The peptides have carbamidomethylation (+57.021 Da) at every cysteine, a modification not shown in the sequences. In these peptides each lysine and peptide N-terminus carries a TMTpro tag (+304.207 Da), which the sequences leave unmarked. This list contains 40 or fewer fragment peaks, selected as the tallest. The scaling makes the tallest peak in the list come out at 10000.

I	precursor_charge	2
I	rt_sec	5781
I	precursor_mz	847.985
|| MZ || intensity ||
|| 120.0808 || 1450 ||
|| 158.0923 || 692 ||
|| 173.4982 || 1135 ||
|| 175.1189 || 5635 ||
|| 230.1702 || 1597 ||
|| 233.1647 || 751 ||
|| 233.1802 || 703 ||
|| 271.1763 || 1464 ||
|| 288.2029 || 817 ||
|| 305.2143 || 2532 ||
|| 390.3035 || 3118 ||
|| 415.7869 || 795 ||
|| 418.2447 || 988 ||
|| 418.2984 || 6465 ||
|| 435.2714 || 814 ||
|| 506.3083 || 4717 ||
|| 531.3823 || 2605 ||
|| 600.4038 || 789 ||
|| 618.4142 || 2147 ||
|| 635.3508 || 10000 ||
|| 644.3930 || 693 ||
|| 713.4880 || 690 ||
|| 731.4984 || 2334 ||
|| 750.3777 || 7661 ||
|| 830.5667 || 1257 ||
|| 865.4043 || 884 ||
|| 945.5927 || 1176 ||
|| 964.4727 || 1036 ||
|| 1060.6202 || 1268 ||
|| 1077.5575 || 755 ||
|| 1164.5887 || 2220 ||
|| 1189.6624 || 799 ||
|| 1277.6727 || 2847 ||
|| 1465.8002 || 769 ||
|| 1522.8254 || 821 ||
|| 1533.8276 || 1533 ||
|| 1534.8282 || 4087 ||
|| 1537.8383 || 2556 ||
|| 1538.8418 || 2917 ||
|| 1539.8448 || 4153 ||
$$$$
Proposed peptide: LLSLVDDEAFIR
Conf.: confident
Mods: only the fixed ones
Formula: C71[13C]7H128N16[15N]2O23
Monoisotopic mass: 1693.9575 Da
Intensity explained: 75%
Bonds covered: 11 of 11
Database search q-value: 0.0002
Measured neutral mass: 1693.955 Da
Fragment annotation: 175.1189: y(1) +R | 288.2029: y(2) +I | 435.2714: y(3) +F | 506.3083: y(4) +A | 635.3508: y(5) +E | 750.3777: y(6) +D | 865.4043: y(7) +D | 964.4727: y(8) +V | 1077.5575: y(9) +L | 1164.5887: y(10) +S | 1277.6727: y(11) +L | 418.2984: b(1) +L | 531.3823: b(2) +L | 618.4142: b(3) +S | 731.4984: b(4) +L | 830.5667: b(5) +V | 945.5927: b(6) +D | 1060.6202: b(7) +D | 1189.6624: b(8) +E | 158.0923: y(1)-NH3 | 271.1763: y(2)-NH3 | 418.2447: y(3)-NH3 | 600.4038: b(3)-H2O | 713.4880: b(4)-H2O | 390.3035: a(1) | 120.0808: imm F | 305.2143: tag ion

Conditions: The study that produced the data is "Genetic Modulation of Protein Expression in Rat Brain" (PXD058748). Taxonomy: Rattus norvegicus. Experimental condition: material: whole brain. Protease for the digest: trypsin. For these measurements the instrument was Orbitrap Fusion and fragmentation was done by HCD.